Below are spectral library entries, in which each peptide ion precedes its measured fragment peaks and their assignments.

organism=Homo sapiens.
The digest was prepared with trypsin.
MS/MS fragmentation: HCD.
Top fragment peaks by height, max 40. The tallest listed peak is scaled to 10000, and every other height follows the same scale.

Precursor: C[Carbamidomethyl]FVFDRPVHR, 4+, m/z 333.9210
- 101.0053	180
- 102.0008	564
- 103.0541	214
- 110.0711	1421 <immonium H>
- 112.0867	434 <immonium R-NH3>
- 115.0866	350
- 116.0163	508
- 116.0704	199
- 120.0807	10000 <immonium F>
- 129.1018	240
- 132.0807	213
- 133.0430	782 <a1>
- 158.0927	310 <y1-NH3>
- 175.1189	2073 <y1>
- 189.1011	182
- 219.1489	654
- 235.0926	313
- 252.1456	166
- 254.6524	237 <y4(2+)>
- 255.1094	385
- 263.0851	814
- 279.1328	189
- 280.1117	814 <a2>
- 295.1503	286 <y2-NH3>
- 312.1779	489 <y2>
- 324.1891	170 <y5-NH3(2+)>
- 390.2169	1151 <y6(2+)>
- 419.2036	359 <int(FDR)>
- 455.2332	178 <y7-NH3(2+)>
- 455.7462	168
- 463.7511	1796 <y7(2+)>
- 508.2981	1517 <y4>
- 513.2841	366 <y8(2+)>
- 518.2739	193 <int(VFDR)>
- 587.3301	412
- 615.3259	241
- 647.3691	312 <y5-NH3>
- 724.3917	301
- 752.3824	254
- 762.4019	572 <y6-NH3>
Match probability: 99%

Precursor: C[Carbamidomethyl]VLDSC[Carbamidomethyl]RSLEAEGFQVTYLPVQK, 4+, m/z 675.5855
- 101.0715	2267 <immonium Q>
- 102.0557	1544 <immonium E>
- 104.0531	772
- 120.0810	10000 <immonium F>
- 129.1025	1970 <y1-H2O>
- 130.0863	1041 <y1-NH3>
- 136.0760	3672 <immonium Y>
- 143.1181	2046
- 147.1126	2137 <y1>
- 169.1331	768
- 171.1133	1621
- 177.1024	1199
- 187.0710	833 <int(EG)>
- 201.1228	1089 <int(SL)>
- 232.1113	3816 <a2>
- 237.1237	1190
- 258.1079	1361 <int(AEG)>
- 258.1444	778 <y2-NH3>
- 260.1065	2996 <b2>
- 275.1707	1321 <y2>
- 313.1516	778
- 325.1869	1882 <int(PVQ)>
- 426.2340	773
- 471.2935	7256 <y4>
- 584.3790	2727 <y5>
- 610.7722	1708 <b10(2+)>
- 646.2859	1500 <b11(2+)>
- 704.3293	884
- 710.8101	1361 <b12(2+)>
- 730.8088	955 <b13-NH3(2+)>
- 739.3231	3496 <b13(2+)>
- 747.4435	3171 <y6>
- 748.4366	1261
- 778.3857	858
- 813.4797	2130
- 848.4896	4343 <y7>
- 925.4577	751
- 926.5487	984
- 947.5579	2059 <y8>
- 1220.5450	1462 <b10>
Match probability: 99%